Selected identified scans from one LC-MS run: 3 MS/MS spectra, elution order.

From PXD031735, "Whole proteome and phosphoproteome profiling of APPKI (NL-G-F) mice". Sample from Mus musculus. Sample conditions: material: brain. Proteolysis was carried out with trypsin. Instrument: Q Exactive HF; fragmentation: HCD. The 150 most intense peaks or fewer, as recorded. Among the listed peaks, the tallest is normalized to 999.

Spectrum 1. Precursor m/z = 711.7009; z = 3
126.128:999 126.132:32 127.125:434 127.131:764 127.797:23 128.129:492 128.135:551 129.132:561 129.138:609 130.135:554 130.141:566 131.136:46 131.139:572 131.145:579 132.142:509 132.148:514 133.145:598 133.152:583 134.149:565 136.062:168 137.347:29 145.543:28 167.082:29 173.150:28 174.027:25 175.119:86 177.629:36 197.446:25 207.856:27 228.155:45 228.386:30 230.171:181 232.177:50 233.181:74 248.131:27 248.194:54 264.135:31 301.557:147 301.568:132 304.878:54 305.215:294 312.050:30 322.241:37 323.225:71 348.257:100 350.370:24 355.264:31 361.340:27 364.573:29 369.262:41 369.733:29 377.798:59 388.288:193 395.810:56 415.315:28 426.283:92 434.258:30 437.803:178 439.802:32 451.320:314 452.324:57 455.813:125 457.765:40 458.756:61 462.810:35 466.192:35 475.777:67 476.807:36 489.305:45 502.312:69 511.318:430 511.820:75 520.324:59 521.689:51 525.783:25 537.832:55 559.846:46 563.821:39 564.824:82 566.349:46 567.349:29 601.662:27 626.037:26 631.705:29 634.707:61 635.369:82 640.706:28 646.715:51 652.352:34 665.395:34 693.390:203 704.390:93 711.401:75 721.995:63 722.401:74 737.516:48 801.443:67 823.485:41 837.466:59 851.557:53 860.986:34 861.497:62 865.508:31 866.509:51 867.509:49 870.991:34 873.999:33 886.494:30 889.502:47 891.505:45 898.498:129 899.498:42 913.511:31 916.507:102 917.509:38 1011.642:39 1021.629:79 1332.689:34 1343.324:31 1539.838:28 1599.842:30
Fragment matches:
m/z 451.320: y1
m/z 566.349: y2
m/z 466.192: y9³⁺
m/z 737.516: b1
m/z 369.262: b1²⁺
m/z 851.557: b2
m/z 426.283: b2²⁺
m/z 476.807: b3²⁺
m/z 635.369: y3-H3PO4
m/z 722.401: y4-H3PO4
m/z 916.507: y6-H3PO4
m/z 458.756: y6-H3PO4²⁺
m/z 1021.629: b4-H3PO4
m/z 511.318: b4-H3PO4²⁺
m/z 559.846: b5-H3PO4²⁺
m/z 305.215: intact tag
m/z 126.128: reporter
m/z 126.132: reporter
m/z 127.125: reporter
m/z 127.131: reporter
m/z 128.129: reporter
m/z 128.135: reporter
m/z 129.132: reporter
m/z 129.138: reporter
m/z 130.135: reporter
m/z 130.141: reporter
m/z 131.136: reporter
m/z 131.139: reporter
m/z 131.145: reporter
m/z 132.142: reporter
m/z 132.148: reporter
m/z 133.145: reporter
m/z 133.152: reporter
m/z 134.149: reporter
m/z 452.324: y1 M+1
m/z 511.820: b4-H3PO4²⁺ M+1
m/z 567.349: y2 M+1
m/z 917.509: y6-H3PO4 M+1
Call: [+304.2071]-K[+304.2071]NTS[+79.9663]PPSS[+79.9663]DK[+304.2071] (0.85); or [+304.2071]-K[+304.2071]NTS[+79.9663]PPS[+79.9663]SDK[+304.2071] (0.15)
The fragments leave the site open.
Precursor mass error: +3.3 ppm | Protein match: Voltage-gated inwardly rectifying potassium channel KCNH7 (Kcnh7, Q9ER47) | Neutral mass: 2132.081 Da

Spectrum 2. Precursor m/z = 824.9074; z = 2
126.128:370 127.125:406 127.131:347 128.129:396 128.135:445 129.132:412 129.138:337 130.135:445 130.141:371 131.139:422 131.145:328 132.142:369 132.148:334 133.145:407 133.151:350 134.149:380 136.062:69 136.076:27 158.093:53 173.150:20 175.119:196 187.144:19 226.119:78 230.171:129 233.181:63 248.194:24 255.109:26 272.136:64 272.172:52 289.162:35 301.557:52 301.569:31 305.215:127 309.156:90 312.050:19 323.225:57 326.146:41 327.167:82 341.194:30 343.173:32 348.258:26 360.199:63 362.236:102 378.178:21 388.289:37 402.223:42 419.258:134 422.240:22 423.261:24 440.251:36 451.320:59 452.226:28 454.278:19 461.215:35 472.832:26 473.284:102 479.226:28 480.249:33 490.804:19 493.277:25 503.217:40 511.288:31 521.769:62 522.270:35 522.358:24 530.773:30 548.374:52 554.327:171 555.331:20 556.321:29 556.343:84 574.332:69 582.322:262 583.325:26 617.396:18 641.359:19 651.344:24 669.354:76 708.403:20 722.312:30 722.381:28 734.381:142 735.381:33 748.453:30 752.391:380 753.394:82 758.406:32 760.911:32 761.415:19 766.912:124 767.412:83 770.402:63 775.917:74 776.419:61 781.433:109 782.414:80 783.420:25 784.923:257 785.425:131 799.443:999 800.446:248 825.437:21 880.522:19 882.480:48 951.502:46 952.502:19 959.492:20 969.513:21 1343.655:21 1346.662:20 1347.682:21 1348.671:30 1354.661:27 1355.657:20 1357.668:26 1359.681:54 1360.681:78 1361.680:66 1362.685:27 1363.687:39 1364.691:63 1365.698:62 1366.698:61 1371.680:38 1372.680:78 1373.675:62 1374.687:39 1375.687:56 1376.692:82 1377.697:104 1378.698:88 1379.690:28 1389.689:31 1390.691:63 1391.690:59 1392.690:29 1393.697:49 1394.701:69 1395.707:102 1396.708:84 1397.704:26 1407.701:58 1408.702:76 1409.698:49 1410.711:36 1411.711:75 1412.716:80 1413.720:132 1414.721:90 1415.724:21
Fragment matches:
m/z 175.119: y1
m/z 289.162: y2
m/z 360.199: y3
m/z 473.284: y4
m/z 574.332: y5
m/z 799.443: y7
m/z 362.236: b1
m/z 419.258: b2
m/z 582.322: b3
m/z 669.354: b4
m/z 158.093: y1-NH3
m/z 272.136: y2-NH3
m/z 343.173: y3-NH3
m/z 556.321: y5-H2O
m/z 781.433: y7-H2O
m/z 782.414: y7-NH3
m/z 882.480: y8-H3PO4
m/z 969.513: y9-H3PO4
m/z 651.344: b4-H2O
m/z 752.391: b5-H3PO4
m/z 554.327: a3
m/z 641.359: a4
m/z 775.917: precursor-H3PO4²⁺
m/z 226.119: int. PQ
m/z 309.156: int. PQT-H2O
m/z 327.167: int. PQT
m/z 440.251: int. PQTL
m/z 511.288: int. PQTLA
m/z 136.076: imm. Y
m/z 305.215: intact tag
m/z 126.128: reporter
m/z 127.125: reporter
m/z 127.131: reporter
m/z 128.129: reporter
m/z 128.135: reporter
m/z 129.132: reporter
m/z 129.138: reporter
m/z 130.135: reporter
m/z 130.141: reporter
m/z 131.139: reporter
m/z 131.145: reporter
m/z 132.142: reporter
m/z 132.148: reporter
m/z 133.145: reporter
m/z 133.151: reporter
m/z 134.149: reporter
m/z 555.331: a3 M+1
m/z 583.325: b3 M+1
m/z 753.394: b5-H3PO4 M+1
m/z 776.419: precursor-H3PO4²⁺ M+1
m/z 783.420: y7-NH3 M+1
m/z 800.446: y7 M+1
Call: [+304.2071]-GGYST[+79.9663]PQTLANR (0.99)
Precursor mass error: +3.6 ppm | Protein match: Calcium-activated potassium channel subunit alpha-1 (Kcnma1, Q08460) | Neutral mass: 1647.800 Da

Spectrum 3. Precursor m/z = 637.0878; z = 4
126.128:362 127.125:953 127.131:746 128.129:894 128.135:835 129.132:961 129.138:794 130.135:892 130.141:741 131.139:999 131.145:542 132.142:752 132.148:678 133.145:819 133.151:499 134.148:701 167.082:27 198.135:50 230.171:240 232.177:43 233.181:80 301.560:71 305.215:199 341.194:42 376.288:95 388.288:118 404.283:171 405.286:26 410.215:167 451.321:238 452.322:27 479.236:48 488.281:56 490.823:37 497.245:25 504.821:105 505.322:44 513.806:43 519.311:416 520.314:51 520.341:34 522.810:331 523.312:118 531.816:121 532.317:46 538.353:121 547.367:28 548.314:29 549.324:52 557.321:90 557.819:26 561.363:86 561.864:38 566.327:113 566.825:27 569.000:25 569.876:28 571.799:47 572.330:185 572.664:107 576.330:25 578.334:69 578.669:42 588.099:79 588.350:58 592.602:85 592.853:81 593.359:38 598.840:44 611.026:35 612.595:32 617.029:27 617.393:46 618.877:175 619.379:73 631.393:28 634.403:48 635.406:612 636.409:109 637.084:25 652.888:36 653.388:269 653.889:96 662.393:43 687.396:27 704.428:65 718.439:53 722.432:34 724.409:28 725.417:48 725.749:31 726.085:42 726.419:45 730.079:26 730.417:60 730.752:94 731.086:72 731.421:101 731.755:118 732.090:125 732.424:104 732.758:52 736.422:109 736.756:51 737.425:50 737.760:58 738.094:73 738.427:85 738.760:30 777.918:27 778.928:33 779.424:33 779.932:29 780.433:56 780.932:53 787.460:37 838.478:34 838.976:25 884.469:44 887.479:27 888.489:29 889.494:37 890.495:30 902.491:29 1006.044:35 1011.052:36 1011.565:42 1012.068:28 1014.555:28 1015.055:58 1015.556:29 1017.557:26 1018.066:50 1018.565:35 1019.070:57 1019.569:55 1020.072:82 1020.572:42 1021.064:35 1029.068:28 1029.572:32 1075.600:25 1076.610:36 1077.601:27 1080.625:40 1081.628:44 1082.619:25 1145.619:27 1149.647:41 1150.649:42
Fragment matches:
m/z 451.321: y1
m/z 538.353: y2
m/z 635.406: y3
m/z 571.799: y7²⁺
m/z 404.283: b1
m/z 519.311: b2
m/z 576.330: b3
m/z 504.821: b4²⁺
m/z 561.363: b5²⁺
m/z 618.877: b6²⁺
m/z 520.341: y2-H2O
m/z 617.393: y3-H2O
m/z 704.428: y4-H3PO4
m/z 522.810: y7-H3PO4²⁺
m/z 653.388: b7-H3PO4²⁺
m/z 376.288: a1
m/z 612.595: precursor-H3PO4⁴⁺
m/z 637.084: precursor⁴⁺
m/z 341.194: int. PSR
m/z 718.439: int. DGK[+304.2071]L
m/z 305.215: intact tag
m/z 126.128: reporter
m/z 127.125: reporter
m/z 127.131: reporter
m/z 128.129: reporter
m/z 128.135: reporter
m/z 129.132: reporter
m/z 129.138: reporter
m/z 130.135: reporter
m/z 130.141: reporter
m/z 131.139: reporter
m/z 131.145: reporter
m/z 132.142: reporter
m/z 132.148: reporter
m/z 133.145: reporter
m/z 133.151: reporter
m/z 134.148: reporter
m/z 405.286: b1 M+1
m/z 452.322: y1 M+1
m/z 505.322: b4²⁺ M+1
m/z 520.314: b2 M+1
m/z 523.312: y7-H3PO4²⁺ M+1
m/z 561.864: b5²⁺ M+1
m/z 619.379: b6²⁺ M+1
m/z 636.409: y3 M+1
m/z 653.889: b7-H3PO4²⁺ M+1
Call: [+304.2071]-VDGK[+304.2071]LDS[+79.9663]PSRS[+79.9663]PSK[+304.2071] (0.90); or [+304.2071]-VDGK[+304.2071]LDS[+79.9663]PS[+79.9663]RSPSK[+304.2071] (0.05)
The fragments leave the site open.
Precursor mass error: +1.9 ppm | Protein match: Phospholipid transfer protein C2CD2L (C2cd2l, Q80X80) | Neutral mass: 2544.322 Da